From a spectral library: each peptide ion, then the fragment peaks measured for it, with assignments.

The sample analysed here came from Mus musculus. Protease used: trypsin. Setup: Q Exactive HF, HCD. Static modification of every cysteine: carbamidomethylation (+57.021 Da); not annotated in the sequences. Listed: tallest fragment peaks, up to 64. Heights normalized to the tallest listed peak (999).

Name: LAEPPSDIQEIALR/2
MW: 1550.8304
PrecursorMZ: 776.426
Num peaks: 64
110.072 225
120.081 280
126.055 86
129.066 145
129.103 569
130.065 82
130.087 120
136.076 400
143.118 98
147.113 159
157.097 84 internal PS-CO
157.134 465 a2
158.093 87 y1-NH3
167.082 153 internal PS-H2O
175.119 532 y1
176.215 81
181.098 106
183.113 81
183.150 126
185.093 123 internal PS
185.129 577 b2
199.108 110 internal EP-CO
200.140 82
201.124 159
209.093 161 internal EP-H2O
210.066 122
212.103 101
213.087 91
226.155 77
227.103 143 internal EP
249.160 90
258.109 75 internal QE
271.177 79 y2-NH3
282.109 122 internal PSD-H2O
288.203 157 y2
293.113 83
298.140 96 internal AEP
300.119 279 internal PSD
300.155 89
303.310 195
306.144 76
310.140 85
314.172 105 b3
359.241 146 y3
397.172 205 internal PPSD
472.325 267 y4
503.598 83
571.315 253 y10²⁺
601.368 214 y5
619.842 686 y11²⁺
686.336 76
729.427 397 y6
758.441 72
767.358 89
830.751 75
842.512 571 y7
872.213 72
951.476 100 b9
957.535 228 y8
1030.053 71
1044.570 495 y9
1141.622 999 y10
1191.196 77
1238.674 602 y11
Probability: 99%

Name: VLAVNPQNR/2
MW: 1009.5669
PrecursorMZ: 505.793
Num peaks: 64
110.072 49
112.076 73
119.050 95
119.082 59
120.081 30
129.103 232
130.087 160
133.043 62
136.076 999
139.087 26
140.071 414
143.118 42
147.044 40
147.113 94
150.055 30
158.081 80
158.093 26 y1-NH3
159.092 27
167.082 55
170.060 26
175.119 118 y1
178.065 29
185.093 126
185.165 153 a2
193.098 45
195.077 27
203.103 44
213.087 45
213.160 94 b2
219.113 27
226.119 27
237.124 72
240.135 33
258.145 100
262.086 36
262.151 37
276.156 34
284.197 50 b3
308.581 30
321.069 28
332.022 33
336.119 64
412.091 27
416.138 89
421.629 29
436.188 43
452.128 40
456.124 29
467.133 47
467.627 29
470.136 42
472.252 28
475.113 27
497.249 25 y4-NH3
498.116 49
514.275 107 y4
553.158 59
586.338 34
593.171 39
596.219 58
628.317 97 y5
727.386 73 y6
749.403 68
798.423 176 y7
Probability: 99%